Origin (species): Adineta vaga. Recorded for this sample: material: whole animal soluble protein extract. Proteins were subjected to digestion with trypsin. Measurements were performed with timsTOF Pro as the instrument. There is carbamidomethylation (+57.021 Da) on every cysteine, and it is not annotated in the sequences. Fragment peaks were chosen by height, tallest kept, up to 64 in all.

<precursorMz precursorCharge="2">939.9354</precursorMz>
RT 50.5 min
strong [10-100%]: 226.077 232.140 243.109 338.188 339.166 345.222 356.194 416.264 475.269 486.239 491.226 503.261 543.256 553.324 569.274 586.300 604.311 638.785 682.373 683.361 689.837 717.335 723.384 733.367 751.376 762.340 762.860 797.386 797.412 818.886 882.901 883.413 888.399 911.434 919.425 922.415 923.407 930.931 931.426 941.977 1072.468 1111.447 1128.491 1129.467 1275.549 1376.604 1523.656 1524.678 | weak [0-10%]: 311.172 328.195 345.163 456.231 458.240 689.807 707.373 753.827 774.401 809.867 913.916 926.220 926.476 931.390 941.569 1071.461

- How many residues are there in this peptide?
  Residues: 16.

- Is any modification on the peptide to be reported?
  No, there is none to report.

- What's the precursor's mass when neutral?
  It is 1877.856 Da, since (m/z − 1.00728) × 2 gives that value.

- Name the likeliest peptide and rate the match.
  1. NQIFTFGCNDEHALGR	99%

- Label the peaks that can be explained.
  356.194 -> b3, 1128.491 -> y10, 762.340 -> y13²⁺, 818.886 -> y14²⁺, 931.426 -> p-NH3²⁺, 503.261 -> b4, 682.373 -> y6, 243.109 -> b2, 733.367 -> b6-H2O, 586.300 -> b5-H2O, 1275.549 -> y11, 1376.604 -> y12, 604.311 -> b5, 911.434 -> y8, 553.324 -> y5, 930.931 -> p-H2O²⁺, 416.264 -> y4, 751.376 -> b6, 232.140 -> y2, 339.166 -> b3-NH3, 797.386 -> y7, 345.222 -> y3, 486.239 -> b4-NH3, 1523.656 -> y13, 475.269 -> a4, 338.188 -> b3-H2O, 882.901 -> y15²⁺, 1111.447 -> y10-NH3, 723.384 -> a6, 1071.461 -> y9, 809.867 -> y14-H2O²⁺, 328.195 -> a3, 753.827 -> y13-NH3²⁺